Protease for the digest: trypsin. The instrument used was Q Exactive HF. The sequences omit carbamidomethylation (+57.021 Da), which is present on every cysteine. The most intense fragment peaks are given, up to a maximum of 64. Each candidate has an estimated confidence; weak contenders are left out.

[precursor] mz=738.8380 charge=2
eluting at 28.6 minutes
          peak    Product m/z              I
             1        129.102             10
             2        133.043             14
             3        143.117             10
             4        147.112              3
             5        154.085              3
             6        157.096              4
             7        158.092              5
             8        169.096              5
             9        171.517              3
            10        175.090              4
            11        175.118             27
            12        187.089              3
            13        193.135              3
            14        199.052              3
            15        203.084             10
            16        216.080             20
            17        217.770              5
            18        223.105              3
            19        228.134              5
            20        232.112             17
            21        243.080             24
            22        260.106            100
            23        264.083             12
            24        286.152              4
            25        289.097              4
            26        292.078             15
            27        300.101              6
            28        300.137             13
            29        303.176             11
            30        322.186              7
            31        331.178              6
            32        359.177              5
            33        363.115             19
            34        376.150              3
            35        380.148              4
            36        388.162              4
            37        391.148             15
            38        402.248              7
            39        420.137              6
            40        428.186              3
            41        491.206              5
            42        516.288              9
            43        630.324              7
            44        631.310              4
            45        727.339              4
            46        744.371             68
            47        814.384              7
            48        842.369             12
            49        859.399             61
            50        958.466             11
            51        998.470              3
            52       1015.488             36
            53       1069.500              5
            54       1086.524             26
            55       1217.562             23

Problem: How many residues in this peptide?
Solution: 13 residues long.

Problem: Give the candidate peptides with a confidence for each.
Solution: VCMAGVN[Deamidated]NNNVQR
Conf.: almost certain, 98%

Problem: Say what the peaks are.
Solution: 175.118 [y1], 303.176 [y2], 402.248 [y3], 516.288 [y4], 630.324 [y5], 744.371 [y6], 859.399 [y7], 958.466 [y8], 1015.488 [y9], 1086.524 [y10], 1217.562 [y11], 260.106 [b2], 391.148 [b3], 158.092 [y1-NH3], 286.152 [y2-NH3], 727.339 [y6-NH3], 842.369 [y7-NH3], 998.470 [y9-NH3], 1069.500 [y10-NH3], 232.112 [a2], 129.102 [GV-CO internal], 157.096 [GV internal], 175.090 [MA-CO internal], 203.084 [MA internal], 228.134 [VQ internal], 264.083 [CM-CO internal], 292.078 [CM internal], 363.115 [CMA internal], 420.137 [CMAG internal], 133.043 [immonium C(cam)]

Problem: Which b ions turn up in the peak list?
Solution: b2 and b3.

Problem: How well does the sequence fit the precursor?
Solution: Calculated m/z: 738.8377; error: +0.3 ppm.